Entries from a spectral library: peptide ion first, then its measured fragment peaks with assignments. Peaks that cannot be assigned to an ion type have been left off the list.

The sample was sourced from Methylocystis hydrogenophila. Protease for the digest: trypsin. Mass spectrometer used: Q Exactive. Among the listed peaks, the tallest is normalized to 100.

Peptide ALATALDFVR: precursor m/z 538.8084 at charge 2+
mz:86.097 ab:57 [imm L/I], mz:120.081 ab:3 [imm F], mz:145.097 ab:10 [internal AT-CO], mz:155.082 ab:6 [internal AT-H2O], mz:157.134 ab:100 [a2], mz:173.092 ab:13 [internal AT],
mz:175.119 ab:11 [y1], mz:185.129 ab:79 [b2], mz:226.119 ab:9 [internal ATA-H2O], mz:244.129 ab:3 [internal ATA], mz:256.166 ab:14 [b3], mz:257.161 ab:2 [y2-NH3],
mz:268.165 ab:3 [internal LAT-H2O], mz:274.187 ab:3 [y2], mz:286.175 ab:2 [internal LAT], mz:329.218 ab:3 [a4], mz:339.204 ab:7 [b4-H2O], mz:357.213 ab:5 [b4],
mz:402.224 ab:3 [y7-H2O 2+], mz:410.241 ab:4 [b5-H2O], mz:421.256 ab:20 [y3], mz:428.249 ab:2 [b5], mz:437.742 ab:12 [y8-H2O 2+], mz:494.284 ab:3 [y9-H2O 2+],
mz:529.801 ab:2 [precursor-H2O 2+], mz:536.283 ab:19 [y4], mz:649.367 ab:34 [y5], mz:720.403 ab:38 [y6], mz:821.452 ab:52 [y7], mz:874.477 ab:12 [y8-H2O],
mz:892.488 ab:75 [y8]
Estimated confidence: secure, 99%

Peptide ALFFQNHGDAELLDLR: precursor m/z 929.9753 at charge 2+
mz:157.134 ab:8 [a2], mz:175.119 ab:16 [y1], mz:185.128 ab:15 [b2], mz:267.149 ab:7 [internal FF-CO], mz:288.203 ab:100 [y2], mz:295.144 ab:5 [internal FF],
mz:332.197 ab:21 [b3], mz:403.227 ab:10 [y3], mz:569.796 ab:6 [y10 2+], mz:629.397 ab:10 [y5], mz:764.380 ab:19 [y13 2+], mz:837.917 ab:17 [y14 2+],
mz:858.424 ab:7 [b7], mz:921.471 ab:21 [precursor-NH3 2+], mz:927.478 ab:6 [y8-NH3], mz:944.512 ab:8 [y8], mz:1001.525 ab:41 [y9], mz:1138.584 ab:24 [y10],
mz:1230.561 ab:6 [b11], mz:1252.629 ab:19 [y11], mz:1343.649 ab:6 [b12], mz:1363.669 ab:7 [y12-NH3], mz:1380.686 ab:7 [y12], mz:1527.756 ab:8 [y13],
mz:1554.724 ab:6 [b14-NH3], mz:1571.751 ab:24 [b14]
Estimated confidence: secure, 99%

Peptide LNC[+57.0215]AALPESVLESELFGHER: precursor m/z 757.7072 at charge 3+
mz:175.119 ab:12 [y1], mz:199.108 ab:9 [internal PE-CO], mz:200.140 ab:6 [a2], mz:204.080 ab:6 [internal C[+57.0215]A-CO], mz:211.108 ab:10 [b2-NH3], mz:227.102 ab:16 [internal PE],
mz:228.134 ab:32 [b2], mz:232.075 ab:11 [internal C[+57.0215]A], mz:275.081 ab:10 [internal NC[+57.0215]], mz:296.124 ab:10 [internal PES-H2O], mz:303.112 ab:41 [internal C[+57.0215]AA], mz:304.163 ab:9 [y2],
mz:314.135 ab:16 [internal PES], mz:346.118 ab:7 [internal NC[+57.0215]A], mz:371.139 ab:5 [b3-NH3], mz:388.162 ab:15 [b3], mz:413.201 ab:8 [internal PESV], mz:416.193 ab:6 [internal C[+57.0215]AAL],
mz:417.154 ab:13 [internal NC[+57.0215]AA], mz:441.221 ab:5 [y3], mz:442.173 ab:7 [b4-NH3], mz:498.238 ab:21 [y4], mz:513.212 ab:9 [b5-NH3], mz:526.288 ab:9 [internal PESVL],
mz:530.238 ab:12 [b5], mz:608.800 ab:5 [y10 2+], mz:626.298 ab:6 [b6-NH3], mz:643.321 ab:8 [b6], mz:645.309 ab:28 [y5], mz:655.333 ab:6 [internal PESVLE],
mz:701.851 ab:8 [y12 2+], mz:805.891 ab:11 [y14-H2O 2+], mz:806.394 ab:13 [y14-H2O 2+ isotope], mz:814.899 ab:100 [y14 2+], mz:871.441 ab:24 [y15 2+], mz:887.438 ab:11 [y7],
mz:906.959 ab:7 [y16 2+], mz:974.468 ab:40 [y8], mz:1216.595 ab:45 [y10], mz:1315.664 ab:10 [y11], mz:1402.695 ab:16 [y12], mz:1531.729 ab:6 [y13],
mz:1628.793 ab:37 [y14]
Estimated confidence: secure, 99%

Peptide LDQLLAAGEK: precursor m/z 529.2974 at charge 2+
mz:84.045 ab:11 [imm E-H2O], mz:84.081 ab:7 [imm K-NH3], mz:86.097 ab:100 [imm L/I], mz:88.040 ab:3 [imm D], mz:101.071 ab:33 [imm Q], mz:102.056 ab:3 [imm E],
mz:129.066 ab:2 [internal AG], mz:129.102 ab:13 [y1-H2O], mz:130.086 ab:5 [y1-NH3], mz:147.113 ab:13 [y1], mz:157.134 ab:5 [internal LA-CO], mz:185.128 ab:2 [internal LA],
mz:187.072 ab:2 [internal GE], mz:199.180 ab:4 [internal LL-CO], mz:201.123 ab:22 [a2], mz:214.156 ab:5 [internal QL-CO], mz:227.176 ab:3 [internal LL], mz:229.118 ab:20 [b2],
mz:242.150 ab:4 [internal QL], mz:244.092 ab:10 [internal DQ], mz:276.156 ab:4 [y2], mz:294.671 ab:3 [y6 2+], mz:329.181 ab:2 [a3], mz:333.177 ab:14 [y3],
mz:339.167 ab:2 [b3-H2O], mz:340.152 ab:2 [b3-NH3], mz:357.177 ab:26 [b3], mz:404.214 ab:19 [y4], mz:406.237 ab:22 [y8-H2O 2+], mz:470.261 ab:4 [b4],
mz:475.251 ab:37 [y5], mz:588.335 ab:47 [y6], mz:701.419 ab:32 [y7], mz:811.468 ab:3 [y8-H2O], mz:812.451 ab:16 [y8-NH3], mz:829.479 ab:19 [y8],
mz:927.482 ab:4 [y9-NH3], mz:944.505 ab:26 [y9]
Estimated confidence: secure, 99%

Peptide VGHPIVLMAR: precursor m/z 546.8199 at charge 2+
mz:86.097 ab:18 [imm L/I], mz:104.053 ab:4 [imm M], mz:110.072 ab:76 [imm H], mz:129.102 ab:15 [a2], mz:157.098 ab:2 [b2], mz:158.093 ab:2 [y1-NH3],
mz:167.093 ab:2 [internal GH-CO], mz:175.119 ab:11 [y1], mz:183.149 ab:4 [internal PI-CO], mz:195.088 ab:7 [internal GH], mz:211.144 ab:3 [internal PI], mz:235.120 ab:3 [internal HP],
mz:246.157 ab:2 [y2], mz:266.161 ab:6 [a3], mz:276.145 ab:7 [b3-H2O], mz:294.156 ab:48 [b3], mz:310.215 ab:2 [internal PIV], mz:400.249 ab:7 [y7 2+],
mz:423.299 ab:2 [internal PIVL], mz:459.771 ab:10 [b9 2+], mz:468.776 ab:10 [y8 2+], mz:490.285 ab:3 [y4], mz:497.286 ab:3 [y9 2+], mz:589.349 ab:8 [y5],
mz:702.433 ab:6 [y6], mz:799.486 ab:100 [y7]
Estimated confidence: secure, 99%